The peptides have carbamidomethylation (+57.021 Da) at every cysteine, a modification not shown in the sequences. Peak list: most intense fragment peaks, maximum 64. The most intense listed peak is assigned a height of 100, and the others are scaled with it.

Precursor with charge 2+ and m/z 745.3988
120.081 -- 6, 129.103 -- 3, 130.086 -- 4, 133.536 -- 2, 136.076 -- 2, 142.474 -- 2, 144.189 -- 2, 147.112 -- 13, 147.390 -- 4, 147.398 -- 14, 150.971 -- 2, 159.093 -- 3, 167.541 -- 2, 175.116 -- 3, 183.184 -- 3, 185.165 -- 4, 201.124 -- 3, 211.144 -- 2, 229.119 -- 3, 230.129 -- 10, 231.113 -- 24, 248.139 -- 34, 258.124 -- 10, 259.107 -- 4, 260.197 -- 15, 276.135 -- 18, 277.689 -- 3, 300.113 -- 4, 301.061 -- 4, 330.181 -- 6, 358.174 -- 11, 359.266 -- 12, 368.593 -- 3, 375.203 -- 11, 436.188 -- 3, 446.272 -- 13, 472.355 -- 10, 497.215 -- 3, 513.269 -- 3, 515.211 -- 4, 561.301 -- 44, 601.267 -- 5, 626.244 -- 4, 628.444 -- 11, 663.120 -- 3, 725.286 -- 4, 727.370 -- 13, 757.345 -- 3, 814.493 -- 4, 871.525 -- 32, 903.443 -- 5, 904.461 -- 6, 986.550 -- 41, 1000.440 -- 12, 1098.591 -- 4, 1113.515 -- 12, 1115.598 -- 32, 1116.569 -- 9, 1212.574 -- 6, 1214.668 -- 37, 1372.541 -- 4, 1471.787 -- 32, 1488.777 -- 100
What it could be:
1) QFVEN(+0.98)GGEGVIVIK, 99%
Chemical formula: C67H108N16O22
Backbone bonds with an ion: 10 of 13
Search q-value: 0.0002
Protein: Bromodomain adjacent to zinc finger domain protein 1A (LOC113504729, A0A7E5WQD0)
Position in protein: 201-214
Taxon: Trichoplusia ni
Neutral mass: 1488.783 Da
Fragment ions:
120.081 -- 6 imm F, 129.103 -- 3 y1-H2O, 130.086 -- 4 y1-NH3, 133.536 -- 2 n/a, 136.076 -- 2 n/a, 142.474 -- 2 n/a, 144.189 -- 2 n/a, 147.112 -- 13 y1, 147.390 -- 4 n/a, 147.398 -- 14 n/a, 150.971 -- 2 n/a, 159.093 -- 3 n/a, 167.541 -- 2 n/a, 175.116 -- 3 n/a, 183.184 -- 3 n/a, 185.165 -- 4 n/a, 201.124 -- 3 VE-CO internal, 211.144 -- 2 n/a, 229.119 -- 3 VE internal, 230.129 -- 10 n/a, 231.113 -- 24 n/a, 248.139 -- 34 a2, 258.124 -- 10 b2-H2O, 259.107 -- 4 b2-NH3, 260.197 -- 15 y2, 276.135 -- 18 b2, 277.689 -- 3 n/a, 300.113 -- 4 n/a, 301.061 -- 4 n/a, 330.181 -- 6 n/a, 358.174 -- 11 b3-NH3, 359.266 -- 12 y3, 368.593 -- 3 n/a, 375.203 -- 11 b3, 436.188 -- 3 n/a, 446.272 -- 13 n/a, 472.355 -- 10 y4, 497.215 -- 3 n/a, 513.269 -- 3 n/a, 515.211 -- 4 n/a, 561.301 -- 44 n/a, 601.267 -- 5 b5-H2O, 626.244 -- 4 n/a, 628.444 -- 11 y6, 663.120 -- 3 n/a, 725.286 -- 4 n/a, 727.370 -- 13 n/a, 757.345 -- 3 n/a, 814.493 -- 4 y8, 871.525 -- 32 y9, 903.443 -- 5 n/a, 904.461 -- 6 n/a, 986.550 -- 41 y10, 1000.440 -- 12 b10-H2O, 1098.591 -- 4 n/a, 1113.515 -- 12 b11-H2O, 1115.598 -- 32 y11, 1116.569 -- 9 n/a, 1212.574 -- 6 b12-H2O, 1214.668 -- 37 y12, 1372.541 -- 4 n/a, 1471.787 -- 32 n/a, 1488.777 -- 100 n/a

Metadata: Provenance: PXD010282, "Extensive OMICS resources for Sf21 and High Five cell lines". Species in the dataset: Spodoptera frugiperda and Trichoplusia ni. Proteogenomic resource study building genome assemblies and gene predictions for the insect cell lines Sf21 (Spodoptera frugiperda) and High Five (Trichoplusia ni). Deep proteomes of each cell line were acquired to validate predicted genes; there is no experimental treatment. Recorded for this sample: strain: High Five; material: cells; extract: tryptic peptides, high pH reversed-phase prefractionated; method: MaxQuant Andromeda peak list, HCD FTMS. The protein sample was treated with trypsin for digestion. Note that fragments of known charge are reported as if singly charged.